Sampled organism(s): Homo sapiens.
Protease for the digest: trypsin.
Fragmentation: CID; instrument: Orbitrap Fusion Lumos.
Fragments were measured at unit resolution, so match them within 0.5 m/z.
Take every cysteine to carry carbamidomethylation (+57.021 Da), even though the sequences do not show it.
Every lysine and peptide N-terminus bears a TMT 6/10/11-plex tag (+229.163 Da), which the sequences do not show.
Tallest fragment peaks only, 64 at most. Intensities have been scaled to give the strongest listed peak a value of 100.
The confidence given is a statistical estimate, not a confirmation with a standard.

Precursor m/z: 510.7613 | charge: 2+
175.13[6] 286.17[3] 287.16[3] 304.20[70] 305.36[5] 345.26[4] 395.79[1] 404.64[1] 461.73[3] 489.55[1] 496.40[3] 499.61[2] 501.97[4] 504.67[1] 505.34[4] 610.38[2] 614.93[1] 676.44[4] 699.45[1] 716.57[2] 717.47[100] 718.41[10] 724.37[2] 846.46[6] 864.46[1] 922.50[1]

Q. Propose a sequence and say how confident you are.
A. DGLSDER
Confidence: 95%

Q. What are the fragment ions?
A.
175.13,y1
286.17,y2-H2O
287.16,y2-NH3
304.20,y2
345.26,b1
501.97,p-H2O²⁺
676.44,y6
699.45,b5-H2O
717.47,b5
718.41,b5 isotope
846.46,b6

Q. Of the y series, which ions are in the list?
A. y1, y2 and y6.

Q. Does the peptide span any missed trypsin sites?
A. No.